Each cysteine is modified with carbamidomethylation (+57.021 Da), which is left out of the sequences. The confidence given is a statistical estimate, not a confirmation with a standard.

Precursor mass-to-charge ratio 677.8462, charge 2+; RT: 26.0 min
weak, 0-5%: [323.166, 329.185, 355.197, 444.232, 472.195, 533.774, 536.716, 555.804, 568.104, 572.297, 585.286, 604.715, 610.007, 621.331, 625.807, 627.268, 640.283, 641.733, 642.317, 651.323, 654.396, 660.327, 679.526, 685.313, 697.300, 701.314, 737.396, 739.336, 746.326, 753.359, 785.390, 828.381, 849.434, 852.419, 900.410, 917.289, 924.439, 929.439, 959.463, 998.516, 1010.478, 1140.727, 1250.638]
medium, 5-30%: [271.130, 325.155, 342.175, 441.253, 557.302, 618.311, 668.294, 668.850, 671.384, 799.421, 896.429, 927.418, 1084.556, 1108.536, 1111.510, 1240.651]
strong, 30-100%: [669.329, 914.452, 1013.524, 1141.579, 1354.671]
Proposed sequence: NVGAVDELEVGPR - 99%
Molecular formula: C57H95N17O21
Monoisotopic mass: 1353.6888 Da
Error: -8.1 ppm
Share of listed intensity explained: 57%
Bonds covered: 8 of 12
Protein match: Tr-type G domain-containing protein (PDIGIT_LOCUS5458, A0A9W4XHS6)
Location: 147-159
Precursor neutral mass: 1353.678 Da
Assignments: 342.175 = b4, 533.774 = y10-H2O++, 557.302 = y5, 668.294 = b7-NH3, 668.850 = prec-H2O++, 669.329 = prec-NH3++, 685.313 = b7, 799.421 = y7, 914.452 = y8, 1013.524 = y9, 1084.556 = y10, 1141.579 = y11, 1240.651 = y12

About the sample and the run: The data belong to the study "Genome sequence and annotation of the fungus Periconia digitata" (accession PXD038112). Organism: Periconia digitata. Conditions of this sample: strain: Y3 (CNCM I-4278); material: mycelium. The sample was digested using trypsin. The instrument used was timsTOF Pro.